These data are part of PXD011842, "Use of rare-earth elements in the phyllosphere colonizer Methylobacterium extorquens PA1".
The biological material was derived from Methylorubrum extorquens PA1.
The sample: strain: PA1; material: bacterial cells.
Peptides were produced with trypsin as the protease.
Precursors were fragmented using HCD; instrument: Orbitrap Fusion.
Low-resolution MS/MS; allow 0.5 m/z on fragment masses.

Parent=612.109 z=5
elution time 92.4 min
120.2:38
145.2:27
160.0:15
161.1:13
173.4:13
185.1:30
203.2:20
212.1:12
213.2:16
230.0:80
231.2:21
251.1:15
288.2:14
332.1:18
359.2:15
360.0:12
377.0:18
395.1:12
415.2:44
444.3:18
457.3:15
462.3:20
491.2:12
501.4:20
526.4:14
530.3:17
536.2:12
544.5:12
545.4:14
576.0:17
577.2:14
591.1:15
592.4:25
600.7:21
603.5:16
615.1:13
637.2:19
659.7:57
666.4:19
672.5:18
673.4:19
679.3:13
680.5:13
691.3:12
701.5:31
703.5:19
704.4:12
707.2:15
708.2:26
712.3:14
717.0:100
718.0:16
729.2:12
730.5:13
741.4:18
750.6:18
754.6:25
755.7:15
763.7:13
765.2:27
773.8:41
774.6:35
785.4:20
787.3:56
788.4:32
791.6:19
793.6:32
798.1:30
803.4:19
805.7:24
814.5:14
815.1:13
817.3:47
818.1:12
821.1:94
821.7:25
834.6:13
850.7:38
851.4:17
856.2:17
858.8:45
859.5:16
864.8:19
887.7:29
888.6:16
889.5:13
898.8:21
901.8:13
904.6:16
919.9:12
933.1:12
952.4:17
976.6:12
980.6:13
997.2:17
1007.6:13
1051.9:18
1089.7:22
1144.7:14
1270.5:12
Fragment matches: {"976.6": "y9", "1089.7": "y10 +L", "659.7": "y12++ +DI", "717.0": "y13++ +D", "773.8": "y14++ +I", "858.8": "y16++ +GL", "850.7": "y24+++", "230.0": "b2 +DN", "377.0": "b3 +F", "212.1": "b2-H2O", "359.2": "b3-H2O", "591.1": "b5-H2O", "120.2": "imm F"}
Candidate: DNFMTADAAKEFGLIDDILHKRPEPAAA
Chance of being right: 99%
Lower-ranked matches: none
PTMs: none
Elemental formula: C135H210N36O43S
Intensity explained: 22%
Cleavages seen: 9 of 27
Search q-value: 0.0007
Source protein: ATP-dependent Clp protease proteolytic subunit (clpP, A9W5F5)
Residues: 181-208
Species: Methylorubrum extorquens
Observed mass: 3055.509 Da
Order not fixed by the main ion series: D1-N2, T5-F12, G13-L14, D17-I18, H20-A28